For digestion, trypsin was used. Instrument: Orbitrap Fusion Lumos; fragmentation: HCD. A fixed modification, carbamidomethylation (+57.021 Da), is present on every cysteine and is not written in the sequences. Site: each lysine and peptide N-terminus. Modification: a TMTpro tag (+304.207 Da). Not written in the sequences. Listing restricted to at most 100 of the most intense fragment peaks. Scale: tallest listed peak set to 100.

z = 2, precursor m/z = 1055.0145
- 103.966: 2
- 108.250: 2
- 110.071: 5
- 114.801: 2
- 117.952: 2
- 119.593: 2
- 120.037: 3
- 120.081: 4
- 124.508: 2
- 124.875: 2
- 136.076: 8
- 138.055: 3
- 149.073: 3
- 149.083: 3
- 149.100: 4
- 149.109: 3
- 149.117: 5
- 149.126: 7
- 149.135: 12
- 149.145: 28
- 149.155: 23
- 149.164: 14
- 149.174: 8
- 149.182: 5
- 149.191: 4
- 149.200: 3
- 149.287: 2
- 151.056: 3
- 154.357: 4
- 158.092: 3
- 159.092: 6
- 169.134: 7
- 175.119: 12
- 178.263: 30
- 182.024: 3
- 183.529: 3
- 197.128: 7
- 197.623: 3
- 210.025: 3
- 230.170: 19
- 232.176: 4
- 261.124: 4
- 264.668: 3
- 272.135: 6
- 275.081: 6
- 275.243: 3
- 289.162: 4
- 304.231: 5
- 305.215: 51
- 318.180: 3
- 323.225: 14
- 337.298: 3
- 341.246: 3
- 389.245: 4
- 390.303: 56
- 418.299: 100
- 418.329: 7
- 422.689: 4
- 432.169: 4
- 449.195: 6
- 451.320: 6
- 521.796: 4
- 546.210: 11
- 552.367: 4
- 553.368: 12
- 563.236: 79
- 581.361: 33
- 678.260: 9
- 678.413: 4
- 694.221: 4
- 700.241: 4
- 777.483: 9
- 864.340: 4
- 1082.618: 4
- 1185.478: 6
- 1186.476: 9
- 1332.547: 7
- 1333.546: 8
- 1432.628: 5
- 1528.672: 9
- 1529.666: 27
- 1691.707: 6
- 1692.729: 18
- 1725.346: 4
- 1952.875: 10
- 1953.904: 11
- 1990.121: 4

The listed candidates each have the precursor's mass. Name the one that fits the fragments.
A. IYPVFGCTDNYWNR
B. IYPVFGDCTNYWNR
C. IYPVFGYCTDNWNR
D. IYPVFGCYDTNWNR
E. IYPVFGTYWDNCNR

E
Matched fragment ions of the b and y series: 10 for A, 10 for B, 10 for C, 10 for D and 14 for E.

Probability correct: 99%
Explained peaks:
Imm-F 120.08
Imm-Y 136.08
y1-NH3 158.09
Imm-W 159.09
int(PV-CO) 169.13
y1 175.12
int(PV) 197.13
int(YP) 261.12
y2-NH3 272.14
int(NC) 275.08
y2 289.16
intact tag 305.22
a1 390.30
b1 418.30
y3-NH3 432.17
y3 449.20
y4-NH3 546.21
a2 553.37
y4 563.24
b2 581.36
y5 678.26
b3 678.41
b4 777.48
y6 864.34
b7 1082.62
y9 1185.48
y10 1332.55
y10+i 1333.55
y12 1528.67